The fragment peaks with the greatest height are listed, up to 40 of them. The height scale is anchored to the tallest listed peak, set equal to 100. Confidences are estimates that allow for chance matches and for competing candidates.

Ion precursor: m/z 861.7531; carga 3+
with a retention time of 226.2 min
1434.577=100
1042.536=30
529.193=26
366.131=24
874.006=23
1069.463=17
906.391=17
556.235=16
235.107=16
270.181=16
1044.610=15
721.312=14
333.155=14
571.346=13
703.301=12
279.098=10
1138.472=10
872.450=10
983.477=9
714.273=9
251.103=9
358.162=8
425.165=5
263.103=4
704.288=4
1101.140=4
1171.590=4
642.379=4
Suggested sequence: FLDELPPDDLAWEGLDDAPVEVK
Confidence: 90%
Molecular formula: C118H175N25O40; Calculated mass: 2582.2428 Da; Precursor mass error: -2.1 ppm; Explained intensity: 16%; Bonds covered: 6 of 22; Source protein: ATP-dependent DNA helicase Rep (rep, Q88CB7); Position in protein: 630-652; Protein's organism: Pseudomonas putida; Measured neutral mass: 2582.237 Da; Order taken from the database: F1-L5, P6-W12, G14-L15, P19-K23
Ions assigned: {"571.346": "y5", "642.379": "y6", "872.450": "y8", "983.477": "y18++", "1042.536": "y10", "1171.590": "y11"}

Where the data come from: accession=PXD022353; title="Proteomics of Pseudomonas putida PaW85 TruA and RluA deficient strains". Biological source: Pseudomonas putida KT2440. Experimental condition: strain: PaW85 (KT2440 isogenic); material: whole cells; genotype: rluA deletion; medium: M9 glucose + casamino acids; time: mid-log phase. Protein digestion was performed with trypsin. Recorded on LTQ Orbitrap XL.